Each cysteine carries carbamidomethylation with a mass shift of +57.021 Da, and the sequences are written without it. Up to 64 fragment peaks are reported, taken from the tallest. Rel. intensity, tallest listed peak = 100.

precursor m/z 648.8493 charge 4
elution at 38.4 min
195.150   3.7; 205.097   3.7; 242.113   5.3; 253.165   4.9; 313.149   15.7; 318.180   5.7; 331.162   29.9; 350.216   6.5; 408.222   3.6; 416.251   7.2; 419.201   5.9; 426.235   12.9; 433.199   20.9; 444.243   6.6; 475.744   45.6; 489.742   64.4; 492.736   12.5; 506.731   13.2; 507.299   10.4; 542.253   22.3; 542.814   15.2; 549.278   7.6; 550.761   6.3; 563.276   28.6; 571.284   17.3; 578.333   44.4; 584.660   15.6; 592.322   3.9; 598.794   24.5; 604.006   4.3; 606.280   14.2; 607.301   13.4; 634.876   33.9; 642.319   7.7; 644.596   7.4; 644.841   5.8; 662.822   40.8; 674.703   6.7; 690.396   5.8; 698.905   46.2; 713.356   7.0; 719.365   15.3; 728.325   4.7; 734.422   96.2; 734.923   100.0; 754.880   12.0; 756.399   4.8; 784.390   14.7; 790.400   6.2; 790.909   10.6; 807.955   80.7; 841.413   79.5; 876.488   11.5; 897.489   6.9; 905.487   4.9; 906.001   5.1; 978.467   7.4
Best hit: LRDADAAAGHFAQIAAVGASPITRGR (confidence 99%)
PTMs: none; Monoisotopic mass: 2591.3681 Da; Precursor mass error: +0.0 ppm; Explained intensity: 75%; Cleavages seen: 13 of 25; Neutral mass: 2591.368 Da; Residues the ladder does not order: L1-D5, V17-S20, P21-R26
Assigned peaks:
350.216,y6^2
507.299,y10^2
542.814,y11^2
578.333,y12^2
634.876,y13^2
698.905,y14^2
734.422,y15^2
807.955,y16^2
876.488,y17^2
584.660,y17^3
674.703,y21^3
571.284,b5
642.319,b6
713.356,b7
784.390,b8
841.413,b9
978.467,b10
489.742,b10^2
563.276,b11^2
598.794,b12^2
662.822,b13^2
719.365,b14^2
754.880,b15^2
790.400,b16^2
897.489,y9-NH3
690.396,y14-NH3^2
253.165,b2-NH3
313.149,b6-NH3^2
756.399,a8
644.596,parent-NH3^4
644.841,parent-NH3^4 iso1
734.923,y15^2 iso1

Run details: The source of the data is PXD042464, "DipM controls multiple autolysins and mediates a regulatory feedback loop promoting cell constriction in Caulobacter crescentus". Biological source: Caulobacter vibrioides. Recorded for this sample: strain: NA1000 derivative; material: cells; extract: anti-FLAG co-immunoprecipitation after formaldehyde crosslinking. The digestion used trypsin. Tandem mass spectra were obtained on Q Exactive Plus by means of HCD fragmentation.